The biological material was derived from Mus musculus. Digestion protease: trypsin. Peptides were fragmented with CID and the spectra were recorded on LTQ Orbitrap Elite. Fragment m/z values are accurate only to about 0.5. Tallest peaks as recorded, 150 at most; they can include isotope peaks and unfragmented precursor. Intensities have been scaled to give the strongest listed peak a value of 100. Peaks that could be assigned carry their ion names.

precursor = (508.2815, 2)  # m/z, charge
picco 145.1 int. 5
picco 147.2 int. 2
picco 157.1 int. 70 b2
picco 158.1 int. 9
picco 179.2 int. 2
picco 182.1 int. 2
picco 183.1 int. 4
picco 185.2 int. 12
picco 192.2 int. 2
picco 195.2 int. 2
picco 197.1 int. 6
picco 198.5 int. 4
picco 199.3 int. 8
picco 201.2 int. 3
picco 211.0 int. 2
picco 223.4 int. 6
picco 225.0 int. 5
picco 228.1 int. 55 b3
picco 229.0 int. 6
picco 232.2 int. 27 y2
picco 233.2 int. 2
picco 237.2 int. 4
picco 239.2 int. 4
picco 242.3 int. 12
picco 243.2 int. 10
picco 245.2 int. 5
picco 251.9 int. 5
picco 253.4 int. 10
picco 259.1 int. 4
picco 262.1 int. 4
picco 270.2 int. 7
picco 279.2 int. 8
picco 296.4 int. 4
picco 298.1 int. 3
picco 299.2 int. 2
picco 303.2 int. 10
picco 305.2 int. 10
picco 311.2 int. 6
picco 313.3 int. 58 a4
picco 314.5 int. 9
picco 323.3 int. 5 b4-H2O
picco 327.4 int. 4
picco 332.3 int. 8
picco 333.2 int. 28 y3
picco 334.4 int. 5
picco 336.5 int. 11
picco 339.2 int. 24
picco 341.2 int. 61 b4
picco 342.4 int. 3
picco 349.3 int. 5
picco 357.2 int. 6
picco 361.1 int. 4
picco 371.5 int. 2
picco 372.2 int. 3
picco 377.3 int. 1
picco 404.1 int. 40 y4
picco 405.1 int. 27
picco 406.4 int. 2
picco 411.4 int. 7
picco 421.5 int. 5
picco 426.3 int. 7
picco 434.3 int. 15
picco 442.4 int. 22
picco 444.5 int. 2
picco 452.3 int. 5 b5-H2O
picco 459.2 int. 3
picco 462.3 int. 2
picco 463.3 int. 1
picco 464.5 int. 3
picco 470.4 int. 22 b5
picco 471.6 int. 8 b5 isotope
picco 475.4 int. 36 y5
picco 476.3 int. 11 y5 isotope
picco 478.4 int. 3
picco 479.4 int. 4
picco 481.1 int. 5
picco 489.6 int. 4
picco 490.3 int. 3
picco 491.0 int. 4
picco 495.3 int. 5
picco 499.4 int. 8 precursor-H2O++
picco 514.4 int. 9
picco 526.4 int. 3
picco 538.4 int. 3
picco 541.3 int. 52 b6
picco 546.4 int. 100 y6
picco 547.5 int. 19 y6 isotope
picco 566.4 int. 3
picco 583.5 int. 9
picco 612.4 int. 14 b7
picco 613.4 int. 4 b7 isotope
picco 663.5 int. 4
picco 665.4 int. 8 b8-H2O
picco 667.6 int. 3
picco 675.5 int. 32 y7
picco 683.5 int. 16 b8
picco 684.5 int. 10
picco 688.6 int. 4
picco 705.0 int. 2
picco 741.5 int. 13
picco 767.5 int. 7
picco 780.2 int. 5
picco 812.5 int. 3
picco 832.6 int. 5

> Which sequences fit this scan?
VGALEAAATGR
Estimated probability: 0.99

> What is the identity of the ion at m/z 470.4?
The signal at m/z 470.4 corresponds to b5, namely the first 5 residues (VGALE), charge 1+.

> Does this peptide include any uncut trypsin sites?
None.

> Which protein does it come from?
IQ domain-containing protein N (Iqcn, A0A1D5RMD1), residues 245 to 255.